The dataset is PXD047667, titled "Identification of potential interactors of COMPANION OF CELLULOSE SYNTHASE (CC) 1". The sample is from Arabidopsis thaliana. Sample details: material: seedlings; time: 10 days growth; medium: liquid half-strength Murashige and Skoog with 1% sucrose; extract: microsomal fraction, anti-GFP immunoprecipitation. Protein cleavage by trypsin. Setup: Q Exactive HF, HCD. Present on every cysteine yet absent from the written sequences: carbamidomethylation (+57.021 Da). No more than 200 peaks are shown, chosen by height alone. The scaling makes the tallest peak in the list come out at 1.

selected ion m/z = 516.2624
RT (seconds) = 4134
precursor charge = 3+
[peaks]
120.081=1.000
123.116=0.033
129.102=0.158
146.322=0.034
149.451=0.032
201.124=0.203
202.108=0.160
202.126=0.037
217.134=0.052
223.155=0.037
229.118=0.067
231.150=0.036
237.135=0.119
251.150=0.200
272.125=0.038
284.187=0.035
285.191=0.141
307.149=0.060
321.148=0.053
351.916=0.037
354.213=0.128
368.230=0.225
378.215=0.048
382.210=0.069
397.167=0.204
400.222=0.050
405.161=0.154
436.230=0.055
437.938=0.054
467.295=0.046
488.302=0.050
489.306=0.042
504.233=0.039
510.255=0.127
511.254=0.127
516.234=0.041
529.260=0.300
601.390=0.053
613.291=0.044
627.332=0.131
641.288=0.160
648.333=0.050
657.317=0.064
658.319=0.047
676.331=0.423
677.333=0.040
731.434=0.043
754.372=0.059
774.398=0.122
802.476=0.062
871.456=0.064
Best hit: KGVDEFPFCVHLV (99%)
PTMs: only the fixed ones
Elemental formula: C72H107N17O19S
Calculated monoisotopic mass: 1545.7650 Da
Precursor mass error: +0.2 ppm
Neutral mass: 1545.765 Da
Specificity: one end was not made by the enzyme
Assignments:
| m/z | ion |
|---|---|
| 120.081 | Imm-F |
| 223.155 | HL-CO internal |
| 237.135 | VH internal |
| 251.150 | HL internal |
| 272.125 | GVD internal |
| 285.191 | b3 |
| 368.230 | y3 |
| 382.210 | b4-H2O |
| 397.167 | CVH internal |
| 400.222 | b4 |
| 405.161 | PFC internal |
| 436.230 | y7^2 |
| 467.295 | y4 |
| 504.233 | PFCV internal |
| 510.255 | precursor-H2O^3 |
| 511.254 | b5-H2O |
| 529.260 | b5 |
| 627.332 | y5 |
| 641.288 | PFCVH internal |
| 648.333 | a6 |
| 676.331 | b6 |
| 677.333 | b6 13C |
| 754.372 | PFCVHL internal |
| 774.398 | y6 |
| 871.456 | y7 |